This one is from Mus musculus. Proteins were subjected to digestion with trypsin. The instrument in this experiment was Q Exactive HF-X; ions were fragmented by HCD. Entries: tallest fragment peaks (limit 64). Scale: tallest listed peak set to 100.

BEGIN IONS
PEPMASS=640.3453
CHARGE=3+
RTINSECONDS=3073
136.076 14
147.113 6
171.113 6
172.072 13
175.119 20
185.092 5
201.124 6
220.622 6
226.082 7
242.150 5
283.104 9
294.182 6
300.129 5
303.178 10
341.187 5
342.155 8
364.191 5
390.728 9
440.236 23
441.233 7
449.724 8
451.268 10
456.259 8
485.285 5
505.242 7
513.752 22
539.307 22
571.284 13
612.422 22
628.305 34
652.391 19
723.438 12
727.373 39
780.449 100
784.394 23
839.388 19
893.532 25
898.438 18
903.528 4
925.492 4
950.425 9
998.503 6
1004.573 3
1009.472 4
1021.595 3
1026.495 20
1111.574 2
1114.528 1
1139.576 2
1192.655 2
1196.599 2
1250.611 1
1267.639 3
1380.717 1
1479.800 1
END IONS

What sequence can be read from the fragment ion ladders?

Since the precursor at m/z 640.3453 has charge 3+, its neutral mass is 1918.014 Da.

From the C-terminus, the y series, with water plus one proton (19.018) as its origin:
y1 175.119: +156.101 = R
y2 303.178: +128.059 = Q
y3 440.236: +137.058 = H
y4 539.307: +99.071 = V
y5 652.391: +113.084 = L/I
y? 780.449: +128.058 = a gap that may be Q, or A + G (this step gives no order)
y? 893.532: +113.083 = L/I
y? 1021.595: +128.063 = Q
y? 1192.655: +171.060 = a gap that may be G + N (this step gives no order)
Step from the final y ion to the whole peptide (MH+): 726.37 = an unresolved gap

The b series goes from the N-terminus, and its starting value is a proton (1.007):
b? 456.259: +455.252 = an unresolved gap
b? 571.284: +115.025 = D
b? 628.305: +57.021 = G
b? 727.373: +99.068 = V
b? 784.394: +57.021 = G
b? 898.438: +114.044 = N
b? 1026.495: +128.057 = Q
b? 1139.576: +113.081 = L/I
b? 1196.599: +57.023 = G
b? 1267.639: +71.040 = A
b? 1380.717: +113.078 = L/I
b? 1479.800: +99.083 = V
From: last b ion; to: whole peptide (MH+ - H2O); difference: 421.21 = an unresolved gap

The steps fix [455.252]DGVGNQLGALVHQR, where a mass stands for residues that they leave open. I and L are not distinguished.

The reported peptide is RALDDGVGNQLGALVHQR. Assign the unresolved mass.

455.252 Da is RALD, whose residues add up to 455.249.
Peptide mass: 1918.013 Da (calculated).

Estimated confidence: firm, 99%
Fragment matches:
171.113: int LG
172.072: int GN
175.119: y1
220.622: y3²⁺
242.150: int QL
300.129: int GNQ
303.178: y2
364.191: b7²⁺
390.728: y7²⁺
440.236: y3
449.724: b9²⁺
456.259: b4
505.242: b10-NH3²⁺
513.752: b10²⁺
539.307: y4
571.284: b5
628.305: b6
652.391: y5
727.373: b7
780.449: y7
784.394: b8
893.532: y8
898.438: b9
998.503: a10
1004.573: y9-NH3
1009.472: b10-NH3
1021.595: y9
1026.495: b10
1139.576: b11
1192.655: y11
1196.599: b12
1250.611: b13-NH3
1267.639: b13
1380.717: b14
1479.800: b15